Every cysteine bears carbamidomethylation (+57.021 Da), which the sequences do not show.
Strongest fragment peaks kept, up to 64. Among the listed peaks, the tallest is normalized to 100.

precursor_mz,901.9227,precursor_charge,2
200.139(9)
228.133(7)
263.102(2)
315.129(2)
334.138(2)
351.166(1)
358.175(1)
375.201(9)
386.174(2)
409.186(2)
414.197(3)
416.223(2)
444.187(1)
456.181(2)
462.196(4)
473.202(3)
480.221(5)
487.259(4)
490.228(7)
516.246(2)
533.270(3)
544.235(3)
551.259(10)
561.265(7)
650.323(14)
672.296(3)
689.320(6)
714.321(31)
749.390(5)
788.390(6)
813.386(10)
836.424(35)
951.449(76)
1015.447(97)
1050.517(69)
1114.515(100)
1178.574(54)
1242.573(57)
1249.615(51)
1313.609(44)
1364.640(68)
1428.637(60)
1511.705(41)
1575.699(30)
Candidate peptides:
  NLFDAQVDSVYAAM[Oxidation]SR - confident
Modified residues: oxidation on M14 | Calculated monoisotopic mass: 1801.8305 Da | Precursor mass error: +0.2 ppm | Observed mass: 1801.831 Da | Order not fixed by the main ion series: N1-L2, D8-S9, M14-R16
Peak identities: 200.139 a2, 228.133 b2, 263.102 internal FD, 315.129 internal DAQ, 334.138 internal FDA, 358.175 b3-17, 375.201 b3, 409.186 y3, 414.197 internal DAQV, 416.223 y4-64, 462.196 internal FDAQ, 473.202 b4-17, 480.221 y4, 487.259 y5-64, 490.228 b4, 533.270 a5, 544.235 b5-17, 551.259 y5, 561.265 b5, 650.323 y6-64, 672.296 b6-17, 689.320 b6, 714.321 y6, 749.390 y7-64, 788.390 b7, 813.386 y7, 836.424 y8-64, 951.449 y9-64, 1015.447 y9, 1050.517 y10-64, 1114.515 y10, 1178.574 y11-64, 1242.573 y11, 1249.615 y12-64, 1313.609 y12, 1364.640 y13-64, 1428.637 y13, 1511.705 y14-64, 1575.699 y14

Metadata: The sample analysed here came from Physcomitrium patens. Digestion: trypsin. Which instrument? LTQ Orbitrap Velos.